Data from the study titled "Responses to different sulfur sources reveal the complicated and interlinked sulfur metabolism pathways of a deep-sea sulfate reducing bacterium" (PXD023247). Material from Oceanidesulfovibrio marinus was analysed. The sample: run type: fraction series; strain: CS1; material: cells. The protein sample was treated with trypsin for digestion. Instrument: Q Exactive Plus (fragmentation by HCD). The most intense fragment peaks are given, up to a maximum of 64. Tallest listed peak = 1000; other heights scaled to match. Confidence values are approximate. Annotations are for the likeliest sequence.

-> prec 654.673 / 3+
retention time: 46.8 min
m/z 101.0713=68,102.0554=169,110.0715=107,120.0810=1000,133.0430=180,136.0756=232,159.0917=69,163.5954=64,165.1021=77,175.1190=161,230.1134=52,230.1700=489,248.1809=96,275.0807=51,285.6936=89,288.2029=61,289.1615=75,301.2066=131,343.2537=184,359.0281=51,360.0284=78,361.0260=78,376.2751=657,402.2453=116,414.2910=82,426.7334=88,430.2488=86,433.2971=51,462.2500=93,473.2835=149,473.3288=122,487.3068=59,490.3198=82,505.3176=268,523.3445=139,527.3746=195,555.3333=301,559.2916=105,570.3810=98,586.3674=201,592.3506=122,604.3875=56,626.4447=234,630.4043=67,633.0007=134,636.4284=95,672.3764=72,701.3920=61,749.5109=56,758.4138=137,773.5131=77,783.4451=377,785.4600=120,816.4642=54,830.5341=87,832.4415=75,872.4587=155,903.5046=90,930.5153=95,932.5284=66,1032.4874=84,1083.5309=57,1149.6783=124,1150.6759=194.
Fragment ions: y1 +R = 175.1190, y2 +N = 289.1615, y3 +L = 402.2453, y4 +A = 473.2835, y5 +L = 586.3674, y6 +D = 701.3920, y7 +G = 758.4138, y8 +N = 872.4587, y9 +C(cam) = 1032.4874, b1 +(tmt)-L = 343.2537, b3 +PD = 555.3333, b5 +VE = 783.4451, b6 +F = 930.5153, E immonium = 102.0554, F immonium = 120.0810, C(cam) immonium = 133.0430, whole tag = 230.1700
Putative peptide: (tmt)-LPDVEFC(cam)NGDLALNR
Certainty: 99%
Formula: C82[13C]4H137N22[15N]O27S | Monoisotopic mass: 1960.9880 Da | Intensity explained: 43% | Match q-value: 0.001 | Observed mass: 1960.997 Da
Apparently also in the isolation window: (tmt)-AEELLFK(tmt), 2+, precursor 654.40. Ions: y1 = 376.2751, b2 = 430.2488, y2 = 523.3445, b3 = 559.2916, y3 = 636.4284, b4 = 672.3764, y4 = 749.5109, b5 = 785.4600, b6 = 932.5284